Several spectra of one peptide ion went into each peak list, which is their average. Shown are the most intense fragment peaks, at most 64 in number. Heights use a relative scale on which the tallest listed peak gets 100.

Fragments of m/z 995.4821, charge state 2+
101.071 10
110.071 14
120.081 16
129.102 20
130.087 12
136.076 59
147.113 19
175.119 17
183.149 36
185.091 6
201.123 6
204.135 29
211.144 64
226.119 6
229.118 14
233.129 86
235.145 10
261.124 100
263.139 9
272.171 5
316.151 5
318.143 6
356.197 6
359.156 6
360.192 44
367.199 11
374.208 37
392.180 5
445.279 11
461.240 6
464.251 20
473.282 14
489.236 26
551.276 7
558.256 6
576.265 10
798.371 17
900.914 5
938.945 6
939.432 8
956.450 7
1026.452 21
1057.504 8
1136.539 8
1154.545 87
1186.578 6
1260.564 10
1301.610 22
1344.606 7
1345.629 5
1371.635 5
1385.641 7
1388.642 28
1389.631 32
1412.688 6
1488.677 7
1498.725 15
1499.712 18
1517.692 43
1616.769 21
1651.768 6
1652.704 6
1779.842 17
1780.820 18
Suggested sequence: IPYVESFPTGTPQSPYGK plus a sodium ion in place of a proton (+21.982 Da), site not determined
Reliability: 0.99
Alternatives: n/a
Organism: Escherichia coli
Peaks accounted for:
m/z 101.071: Q immonium
m/z 120.081: F immonium
m/z 136.076: Y immonium
m/z 183.149: a2
m/z 185.091: internal SP
m/z 201.123: internal VE-CO
m/z 211.144: b2
m/z 226.119: y2
m/z 229.118: internal VE
m/z 233.129: internal PY-CO
m/z 235.145: internal YV-CO
m/z 261.124: internal PY
m/z 263.139: internal YV
m/z 316.151: internal VES
m/z 318.143: internal PYG
m/z 356.197: b3-H2O
m/z 360.192: internal PYV
m/z 374.208: b3
m/z 392.180: internal YVE
m/z 445.279: a4
m/z 473.282: b4
m/z 489.236: internal PYVE
m/z 576.265: internal PYVES
m/z 798.371: y7
m/z 938.945: y17++
m/z 939.432: y9-NH3
m/z 956.450: y9
m/z 1057.504: y10
m/z 1136.539: y11-H2O
m/z 1154.545: y11
m/z 1301.610: y12
m/z 1371.635: y13-NH3
m/z 1388.642: y13
m/z 1389.631: y13 13C
m/z 1499.712: y14-H2O
m/z 1517.692: y14
m/z 1616.769: y15
m/z 1779.842: y16
m/z 1780.820: y16 13C

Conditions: The sample derives from Escherichia coli. Dissociation method: HCD.